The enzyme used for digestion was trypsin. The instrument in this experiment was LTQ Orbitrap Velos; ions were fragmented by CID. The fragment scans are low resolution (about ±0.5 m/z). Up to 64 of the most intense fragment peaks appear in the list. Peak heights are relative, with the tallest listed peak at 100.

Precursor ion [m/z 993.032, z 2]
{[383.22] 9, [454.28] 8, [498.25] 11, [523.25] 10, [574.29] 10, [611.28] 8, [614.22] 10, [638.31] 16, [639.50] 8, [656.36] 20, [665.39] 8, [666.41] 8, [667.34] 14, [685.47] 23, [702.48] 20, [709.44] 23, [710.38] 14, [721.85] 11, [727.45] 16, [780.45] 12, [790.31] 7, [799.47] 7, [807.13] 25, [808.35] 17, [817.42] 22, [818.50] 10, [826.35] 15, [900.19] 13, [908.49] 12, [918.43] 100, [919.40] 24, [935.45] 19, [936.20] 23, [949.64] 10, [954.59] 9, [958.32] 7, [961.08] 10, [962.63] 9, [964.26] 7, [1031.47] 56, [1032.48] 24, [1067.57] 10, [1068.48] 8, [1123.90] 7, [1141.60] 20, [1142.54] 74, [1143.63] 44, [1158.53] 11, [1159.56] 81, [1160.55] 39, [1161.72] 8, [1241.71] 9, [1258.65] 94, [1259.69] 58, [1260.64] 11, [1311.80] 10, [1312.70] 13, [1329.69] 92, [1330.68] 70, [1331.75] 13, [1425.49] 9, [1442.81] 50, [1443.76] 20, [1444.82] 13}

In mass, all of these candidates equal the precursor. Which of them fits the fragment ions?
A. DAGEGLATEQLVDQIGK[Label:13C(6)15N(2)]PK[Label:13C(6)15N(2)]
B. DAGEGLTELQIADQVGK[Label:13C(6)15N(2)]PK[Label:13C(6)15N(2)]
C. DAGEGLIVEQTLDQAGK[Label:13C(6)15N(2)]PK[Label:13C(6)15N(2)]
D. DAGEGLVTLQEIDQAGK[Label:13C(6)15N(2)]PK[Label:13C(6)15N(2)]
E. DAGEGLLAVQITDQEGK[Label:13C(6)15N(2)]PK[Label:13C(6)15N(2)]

Final answer: E, DAGEGLLAVQITDQEGK[Label:13C(6)15N(2)]PK[Label:13C(6)15N(2)].

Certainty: 99%
Marked peaks:
mz,ion
918.43,y8
1258.65,y11
1329.69,y12
1159.56,y10
1142.54,y10-NH3
1330.68,y12+i
1259.69,y11+i
1031.47,y9
1442.81,y13
1143.63,y10-NH3+i
1160.55,y10+i
807.13,y15^2
919.40,y8+i
1032.48,y9+i
817.42,y7
1141.60,y10-H2O
702.48,y6
656.36,b7
1443.76,y13+i
935.45,y18^2
727.45,b8
638.31,b7-H2O
826.35,b9
900.19,y17^2
1312.70,y12-NH3
721.85,y13^2
818.50,y7+i
1067.57,b11
574.29,y5
954.59,b10
665.39,y12^2
639.50,b7-H2O+i
1068.48,b11+i
799.47,y7-H2O